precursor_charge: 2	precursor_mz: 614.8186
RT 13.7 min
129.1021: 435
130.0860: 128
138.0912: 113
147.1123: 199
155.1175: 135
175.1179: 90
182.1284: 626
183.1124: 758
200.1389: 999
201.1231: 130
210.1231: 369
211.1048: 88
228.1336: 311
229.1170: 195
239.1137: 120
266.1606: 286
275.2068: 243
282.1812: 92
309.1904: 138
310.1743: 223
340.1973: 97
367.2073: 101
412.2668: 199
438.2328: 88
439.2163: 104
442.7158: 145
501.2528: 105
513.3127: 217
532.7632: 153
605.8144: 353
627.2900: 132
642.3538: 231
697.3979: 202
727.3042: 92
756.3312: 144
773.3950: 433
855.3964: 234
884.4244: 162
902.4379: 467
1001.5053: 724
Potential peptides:
#1 QVVEMETHKK (prob. 99%)
Modified residues: none
Monoisotopic mass: 1227.6282 Da
Intensity explained: 73%
Backbone bonds with an ion: 8 of 9
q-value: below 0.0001
Protein: Golgin subfamily A member 4 (Golga4, Q91VW5)
Species: Mus musculus
Residues whose order the peaks leave open: Q1-V2
Ions assigned: 129.1021 y1-H2O; 130.0860 y1-NH3; 147.1123 y1; 200.1389 a2; 201.1231 int VE-CO; 210.1231 b2-H2O; 211.1048 b2-NH3; 228.1336 b2; 229.1170 int VE; 239.1137 int TH; 266.1606 int HK; 275.2068 y2; 309.1904 b3-H2O; 310.1743 b3-NH3; 367.2073 int THK; 412.2668 y3; 438.2328 b4-H2O; 439.2163 b4-NH3; 442.7158 y7-H2O++; 501.2528 y8++; 513.3127 y4; 532.7632 b9-H2O++; 605.8144 parent-H2O++; 642.3538 y5; 773.3950 y6; 884.4244 y7-H2O; 902.4379 y7; 1001.5053 y8

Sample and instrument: Source species: Mus musculus. Conditions of this sample: material: male germ cells; time: round spermatids; fraction: fraction 1. Protein digestion was performed with trypsin. The spectra come from Q Exactive HF, and fragmentation was by HCD.